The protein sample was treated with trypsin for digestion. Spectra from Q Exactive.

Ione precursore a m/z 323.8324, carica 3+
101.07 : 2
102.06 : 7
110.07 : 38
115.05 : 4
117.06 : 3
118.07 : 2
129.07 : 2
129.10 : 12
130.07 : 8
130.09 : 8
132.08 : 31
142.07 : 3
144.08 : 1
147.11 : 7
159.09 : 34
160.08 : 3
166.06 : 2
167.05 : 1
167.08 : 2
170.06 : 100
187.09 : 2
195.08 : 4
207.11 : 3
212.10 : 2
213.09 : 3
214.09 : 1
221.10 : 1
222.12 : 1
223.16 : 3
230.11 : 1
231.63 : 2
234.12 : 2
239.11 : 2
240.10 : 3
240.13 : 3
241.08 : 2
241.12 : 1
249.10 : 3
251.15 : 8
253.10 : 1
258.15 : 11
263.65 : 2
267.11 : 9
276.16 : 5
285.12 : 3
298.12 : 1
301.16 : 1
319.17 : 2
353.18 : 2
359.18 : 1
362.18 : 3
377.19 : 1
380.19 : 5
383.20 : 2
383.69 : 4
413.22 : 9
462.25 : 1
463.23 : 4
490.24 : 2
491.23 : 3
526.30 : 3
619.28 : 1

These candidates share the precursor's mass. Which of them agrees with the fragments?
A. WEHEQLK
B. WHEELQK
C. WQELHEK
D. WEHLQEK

Pick C, WQELHEK. Matched fragment ions of the b and y series: 1 for A, 1 for B, 6 for C and 2 for D.

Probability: 0.98
Annotated peaks:
110.07 imm H
159.09 imm W
129.10 y1-H2O
258.15 y2-H2O
413.22 y3
130.09 y1-NH3
147.11 y1
102.06 imm E
276.16 y2
380.19 int ELH
383.69 y6-NH3(2+)
362.18 int ELH-H2O
526.30 y4
207.11 y3(2+)
319.17 y5-H2O(2+)
383.20 y6-H2O(2+)
263.65 y4(2+)
101.07 imm Q
298.12 b2-NH3